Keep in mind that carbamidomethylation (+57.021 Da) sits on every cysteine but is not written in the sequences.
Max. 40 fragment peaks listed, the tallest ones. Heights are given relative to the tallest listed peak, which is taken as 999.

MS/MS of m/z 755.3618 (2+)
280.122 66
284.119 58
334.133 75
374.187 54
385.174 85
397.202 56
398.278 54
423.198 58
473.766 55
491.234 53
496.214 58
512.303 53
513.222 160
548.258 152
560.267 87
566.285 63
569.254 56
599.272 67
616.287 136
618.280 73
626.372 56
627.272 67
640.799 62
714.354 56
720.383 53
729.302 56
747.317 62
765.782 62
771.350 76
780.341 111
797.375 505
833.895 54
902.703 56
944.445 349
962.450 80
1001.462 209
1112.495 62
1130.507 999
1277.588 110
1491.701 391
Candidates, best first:
1. DPATGANGLFGEFLT	0.99
Mods: none
Formula: C68H100N16O23
Theoretical neutral mass: 1508.7147 Da
Error: -3.8 ppm
Explained intensity: 56%
Neutral mass: 1508.709 Da
Cleavage: one end was not made by the enzyme
Annotated peaks:
mz,ion
566.285,y5+
284.119,b3+
385.174,b4+
513.222,b6+
627.272,b7+
797.375,b9+
944.445,b10+
1001.462,b11+
1130.507,b12+
1277.588,b13+
780.341,b9-NH3+
1112.495,b12-H2O+

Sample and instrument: Digestion: trypsin.